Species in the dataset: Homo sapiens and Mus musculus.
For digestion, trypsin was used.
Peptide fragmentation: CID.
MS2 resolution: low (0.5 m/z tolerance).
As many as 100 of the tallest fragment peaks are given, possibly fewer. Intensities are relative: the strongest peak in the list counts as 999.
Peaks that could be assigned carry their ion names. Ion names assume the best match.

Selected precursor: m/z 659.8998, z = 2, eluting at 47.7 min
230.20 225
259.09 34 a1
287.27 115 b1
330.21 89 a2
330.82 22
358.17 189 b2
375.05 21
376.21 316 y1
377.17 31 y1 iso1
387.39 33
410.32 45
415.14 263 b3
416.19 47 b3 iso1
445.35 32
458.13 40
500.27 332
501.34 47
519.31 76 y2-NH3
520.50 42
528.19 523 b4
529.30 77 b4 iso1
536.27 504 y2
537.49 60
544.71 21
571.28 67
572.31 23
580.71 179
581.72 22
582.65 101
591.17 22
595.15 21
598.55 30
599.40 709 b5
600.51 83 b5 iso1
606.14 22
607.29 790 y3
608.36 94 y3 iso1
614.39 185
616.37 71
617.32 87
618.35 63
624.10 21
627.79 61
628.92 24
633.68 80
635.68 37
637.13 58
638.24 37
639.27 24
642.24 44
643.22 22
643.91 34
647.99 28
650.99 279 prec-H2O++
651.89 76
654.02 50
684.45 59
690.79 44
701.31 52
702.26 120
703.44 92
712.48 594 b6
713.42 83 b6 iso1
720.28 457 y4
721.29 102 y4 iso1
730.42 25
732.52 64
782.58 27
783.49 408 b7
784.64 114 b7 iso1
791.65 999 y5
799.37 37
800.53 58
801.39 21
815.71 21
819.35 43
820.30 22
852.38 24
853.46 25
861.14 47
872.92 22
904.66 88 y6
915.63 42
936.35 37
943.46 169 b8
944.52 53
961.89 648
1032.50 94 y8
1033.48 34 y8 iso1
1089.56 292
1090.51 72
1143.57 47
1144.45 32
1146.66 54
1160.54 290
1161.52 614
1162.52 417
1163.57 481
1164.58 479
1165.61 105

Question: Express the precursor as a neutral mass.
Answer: Mass (neutral) 1317.785 Da, computed as (m/z − 1.00728) × 2.

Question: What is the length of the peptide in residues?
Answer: Residues: 9.

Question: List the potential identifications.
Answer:
1) [TMT6plex]-GAGIALAC[Carbamidomethyl]K[TMT6plex] (99%)

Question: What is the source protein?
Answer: Pyruvate dehydrogenase E1 component subunit alpha, somatic form, mitochondrial (PDHA1, P08559, Homo sapiens), residues 174 to 182; number of other genes with the same peptide: 2.